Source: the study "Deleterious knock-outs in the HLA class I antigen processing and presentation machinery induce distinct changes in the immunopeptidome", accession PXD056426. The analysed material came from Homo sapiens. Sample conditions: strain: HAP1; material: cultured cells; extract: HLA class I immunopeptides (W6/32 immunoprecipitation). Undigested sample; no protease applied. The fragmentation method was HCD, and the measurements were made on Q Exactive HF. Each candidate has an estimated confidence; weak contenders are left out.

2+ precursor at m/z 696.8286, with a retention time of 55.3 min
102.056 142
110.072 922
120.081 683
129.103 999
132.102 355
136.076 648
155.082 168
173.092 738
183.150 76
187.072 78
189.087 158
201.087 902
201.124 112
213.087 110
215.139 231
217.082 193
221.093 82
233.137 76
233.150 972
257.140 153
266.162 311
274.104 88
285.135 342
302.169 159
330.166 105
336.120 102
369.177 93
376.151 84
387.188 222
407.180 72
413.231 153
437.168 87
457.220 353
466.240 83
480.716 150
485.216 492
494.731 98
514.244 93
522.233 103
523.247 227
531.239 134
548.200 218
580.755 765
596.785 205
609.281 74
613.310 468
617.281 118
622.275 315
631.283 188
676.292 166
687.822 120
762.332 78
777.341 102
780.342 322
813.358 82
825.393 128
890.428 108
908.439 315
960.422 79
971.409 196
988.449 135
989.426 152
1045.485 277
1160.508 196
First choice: AEFHKPDYGDTI [60%]; or AEFHKPDYGDTL [40%]
Observed mass: 1391.643 Da
Ion assignments under the best match:
132.102,y1
233.150,y2
780.342,y7
908.439,y8
596.785,y10^2+
201.087,b2
485.216,b4
613.310,b5
825.393,b7
988.449,b8
494.731,b8^2+
1045.485,b9
523.247,b9^2+
1160.508,b10
580.755,b10^2+
631.283,b11^2+
215.139,y2-H2O
330.166,y3-H2O
387.188,y4-H2O
762.332,y7-H2O
890.428,y8-H2O
622.275,b11-H2O^2+
173.092,a2
457.220,a4
687.822,precursor-H2O^2+
189.087,internal DT-CO
213.087,internal PD
217.082,internal DT
221.093,internal YG
257.140,internal FH-CO
266.162,internal HK
274.104,internal GDT
285.135,internal FH
336.120,internal DYG
376.151,internal PDY
413.231,internal FHK
437.168,internal YGDT
548.200,internal PDYGD
102.056,Imm-E
110.072,Imm-H
120.081,Imm-F
136.076,Imm-Y